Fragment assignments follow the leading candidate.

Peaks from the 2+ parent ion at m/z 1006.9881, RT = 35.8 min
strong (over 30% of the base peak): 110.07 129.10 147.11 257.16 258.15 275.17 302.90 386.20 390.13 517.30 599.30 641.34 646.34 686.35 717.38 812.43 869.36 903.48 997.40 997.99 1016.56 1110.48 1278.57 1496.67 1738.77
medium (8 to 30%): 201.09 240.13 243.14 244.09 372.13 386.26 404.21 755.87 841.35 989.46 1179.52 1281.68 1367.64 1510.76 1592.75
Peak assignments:
| m/z | ion |
|---|---|
| 997.99 | precursor-H2O++ |
| 275.17 | y2 |
| 258.15 | y2-NH3 |
| 386.20 | y3-H2O |
| 390.13 | b3 |
| 1110.48 | b9 |
| 717.38 | y6 |
| 257.16 | y2-H2O |
| 903.48 | y8 |
| 997.40 | b8 |
| 1496.67 | b13 |
| 812.43 | y14++ |
| 646.34 | y5 |
| 517.30 | y4 |
| 1278.57 | b11-H2O |
| 110.07 | immonium H |
| 1738.77 | b15 |
| 129.10 | y1-H2O |
| 147.11 | y1 |
| 1016.56 | y9 |
| 869.36 | b7 |
| 641.34 | y11++ |
| 755.87 | y13++ |
| 1367.64 | b12 |
| 404.21 | y3 |
| 1179.52 | b10-H2O |
| 1510.76 | y13 |
| 1281.68 | y11 |
| 1592.75 | b14-NH3 |
| 243.14 | int EI |
| 841.35 | a7 |
| 201.09 | int AE |
| 372.13 | b3-H2O |
Sequences that fit:
  EMEINDHQLSVAELEQK | confident, 99%
Molecular formula: C84H137N23O32S
Share of listed intensity explained: 83%
Bonds covered: 12 of 16
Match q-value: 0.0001
From protein: Potassium-transporting ATPase alpha chain 1 (ATP4A, P20648)

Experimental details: The biological material was derived from Homo sapiens. Digestion was done with trypsin. Fragment spectra were generated by HCD and measured on Orbitrap Fusion Lumos.